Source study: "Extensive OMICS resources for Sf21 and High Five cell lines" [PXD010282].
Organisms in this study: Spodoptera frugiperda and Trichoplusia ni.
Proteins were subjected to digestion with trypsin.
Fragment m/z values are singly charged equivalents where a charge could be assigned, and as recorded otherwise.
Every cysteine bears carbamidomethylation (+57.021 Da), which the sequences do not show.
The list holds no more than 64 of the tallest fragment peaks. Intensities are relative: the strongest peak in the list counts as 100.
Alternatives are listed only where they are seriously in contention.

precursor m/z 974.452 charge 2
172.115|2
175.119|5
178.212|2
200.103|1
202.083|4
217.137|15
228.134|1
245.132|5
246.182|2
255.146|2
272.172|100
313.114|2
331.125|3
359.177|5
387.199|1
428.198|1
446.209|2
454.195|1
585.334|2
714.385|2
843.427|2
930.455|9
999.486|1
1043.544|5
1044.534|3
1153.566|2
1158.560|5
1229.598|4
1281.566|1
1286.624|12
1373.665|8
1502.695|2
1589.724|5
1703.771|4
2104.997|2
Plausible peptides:
1) MINSESGADLAEEVVDP[+15.9949]R, 0.99
Molecular formula: C79H130N22O33S | Stretches of unproven order: M1-I2, A11-P17
Peak identities:
* 217.14 = a2
* 1286.62 = y12
* 930.46 = y8
* 1373.67 = y13
* 245.13 = b2
* 1158.56 = y10
* 175.12 = y1
* 359.18 = b3
* 1043.54 = y9
* 1589.72 = y15
* 1229.60 = y11
* 1703.77 = y16
* 331.13 = int NSE
* 313.11 = int NSE-H2O
* 1502.70 = y14
* 446.21 = b4
* 428.20 = b4-H2O